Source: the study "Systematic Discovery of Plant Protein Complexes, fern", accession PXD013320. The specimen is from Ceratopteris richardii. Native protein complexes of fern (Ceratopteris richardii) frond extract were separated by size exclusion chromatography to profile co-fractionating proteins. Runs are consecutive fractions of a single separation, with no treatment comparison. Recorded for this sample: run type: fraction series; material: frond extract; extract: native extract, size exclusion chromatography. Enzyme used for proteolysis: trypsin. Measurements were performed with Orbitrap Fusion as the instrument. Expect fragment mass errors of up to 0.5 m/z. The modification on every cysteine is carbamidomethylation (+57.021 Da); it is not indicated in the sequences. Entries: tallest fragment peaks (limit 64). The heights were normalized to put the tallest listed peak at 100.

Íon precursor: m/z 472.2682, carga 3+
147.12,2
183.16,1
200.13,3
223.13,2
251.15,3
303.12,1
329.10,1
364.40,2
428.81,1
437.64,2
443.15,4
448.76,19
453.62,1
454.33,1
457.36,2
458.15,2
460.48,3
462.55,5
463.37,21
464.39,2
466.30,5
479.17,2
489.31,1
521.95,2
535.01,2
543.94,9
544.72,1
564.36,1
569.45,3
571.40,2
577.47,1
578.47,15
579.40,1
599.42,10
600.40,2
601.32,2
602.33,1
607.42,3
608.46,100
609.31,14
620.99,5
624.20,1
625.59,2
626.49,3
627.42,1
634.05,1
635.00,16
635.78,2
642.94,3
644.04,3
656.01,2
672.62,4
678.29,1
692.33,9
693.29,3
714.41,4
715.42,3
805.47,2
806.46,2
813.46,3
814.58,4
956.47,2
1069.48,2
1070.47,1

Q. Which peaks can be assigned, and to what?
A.
y9^2: 543.94
y10^2 +E: 608.46
y11^2 +K: 672.62
y11^3: 448.76
b2 +AK: 200.13
b10^2: 578.47
b11^2 +I: 635.00
y4-17: 457.36
y10-18^2: 599.42
b10-18^2: 569.45

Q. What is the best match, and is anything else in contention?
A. AKEETERPTLIK (prob. 0.99)

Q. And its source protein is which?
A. transketolase (KP509_07G039000, A0A8T2UDM8), residues 314 to 325.

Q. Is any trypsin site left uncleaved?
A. 1 found, after K2.